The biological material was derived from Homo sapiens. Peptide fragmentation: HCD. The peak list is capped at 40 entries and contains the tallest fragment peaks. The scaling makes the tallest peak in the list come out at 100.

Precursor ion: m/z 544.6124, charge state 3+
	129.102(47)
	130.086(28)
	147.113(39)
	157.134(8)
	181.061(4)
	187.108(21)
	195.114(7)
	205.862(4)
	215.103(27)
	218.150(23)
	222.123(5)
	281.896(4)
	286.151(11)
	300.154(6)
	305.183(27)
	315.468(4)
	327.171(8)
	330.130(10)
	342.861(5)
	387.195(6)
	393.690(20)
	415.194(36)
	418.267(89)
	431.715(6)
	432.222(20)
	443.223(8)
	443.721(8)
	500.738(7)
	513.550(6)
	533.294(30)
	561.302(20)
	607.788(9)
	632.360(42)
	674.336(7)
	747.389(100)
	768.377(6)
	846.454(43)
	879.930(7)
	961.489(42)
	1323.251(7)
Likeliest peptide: REEKQDVDVDLSAK (confident, 99%)
Mods: none
Precursor mass error: -0.5 ppm
Matched intensity: 85%
Bonds covered: 11 of 13
Protein: Protocadherin alpha-3 (PCDHA3, Q9Y5H8)
Neutral mass: 1630.815 Da
Explained peaks: y1-H2O 129.10, y1-NH3 130.09, y1 147.11, int(DV-CO) 187.11, int(DV) 215.10, y2 218.15, b2 286.15, y3 305.18, b5-H2O++ 327.17, int(DVD) 330.13, a3 387.20, b6++ 393.69, b3 415.19, y4 418.27, b7++ 443.22, b7++ isotope 443.72, b8++ 500.74, y5 533.29, b10++ 607.79, y6 632.36, y7 747.39, y8 846.45, y9 961.49